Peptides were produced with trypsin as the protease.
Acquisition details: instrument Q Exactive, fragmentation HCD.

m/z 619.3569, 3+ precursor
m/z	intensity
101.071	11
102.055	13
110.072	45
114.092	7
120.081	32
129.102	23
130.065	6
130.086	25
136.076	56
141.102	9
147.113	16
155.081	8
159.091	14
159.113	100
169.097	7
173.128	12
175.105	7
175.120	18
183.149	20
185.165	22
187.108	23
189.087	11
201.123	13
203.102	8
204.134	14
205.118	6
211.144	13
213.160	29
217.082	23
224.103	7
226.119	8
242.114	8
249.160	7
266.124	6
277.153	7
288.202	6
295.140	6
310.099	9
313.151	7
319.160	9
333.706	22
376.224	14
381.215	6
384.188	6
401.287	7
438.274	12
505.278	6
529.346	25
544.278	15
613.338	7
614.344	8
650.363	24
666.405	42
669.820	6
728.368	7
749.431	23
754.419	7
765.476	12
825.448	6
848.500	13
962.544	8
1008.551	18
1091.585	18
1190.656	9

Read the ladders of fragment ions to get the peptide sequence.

Since the precursor at m/z 619.3569 has charge 3+, its neutral mass is 1855.049 Da.

The y ions, taken from the C-terminus, build up from water plus a proton (19.018):
y1 175.120: +156.102 = R
y2 288.202: +113.082 = L/I
y3 401.287: +113.085 = L/I
y4 529.346: +128.059 = Q
y5 666.405: +137.059 = H
y6 765.476: +99.071 = V
y8 1008.551: +243.075 = a gap, perhaps D + Q, or E + N
From the last y ion to the whole peptide (MH+): 847.51 = an unassigned stretch

b ions: N-terminus first, starting mass one proton (1.007):
b2 169.097: +168.090 = a gap, perhaps A + P
b ion 650.363: +481.266 = an unassigned stretch
b ion 749.431: +99.068 = V
b ion 848.500: +99.069 = V
b ion 962.544: +114.044 = N
b ion 1091.585: +129.041 = E
b ion 1190.656: +99.071 = V

Combined: (168.090 Da)(481.266 Da)VVNEVHQLLR. These steps give only the mass of each gap. Each L may be isoleucine.

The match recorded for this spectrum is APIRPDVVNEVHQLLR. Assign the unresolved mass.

Gap 168.090 -> AP (168.090)
Gap 481.266 -> IRPD (481.265)
Its calculated mass is 1855.043 Da, and the precursor gives 1855.049.

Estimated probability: 0.99
Peak labels: 101.071 -> imm. Q | 102.055 -> imm. E | 110.072 -> imm. H | 141.102 -> a2 | 169.097 -> b2 | 175.120 -> y1 | 288.202 -> y2 | 333.706 -> y5++ | 401.287 -> y3 | 529.346 -> y4 | 650.363 -> b6 | 666.405 -> y5 | 749.431 -> b7 | 765.476 -> y6 | 848.500 -> b8 | 962.544 -> b9 | 1008.551 -> y8 | 1091.585 -> b10 | 1190.656 -> b11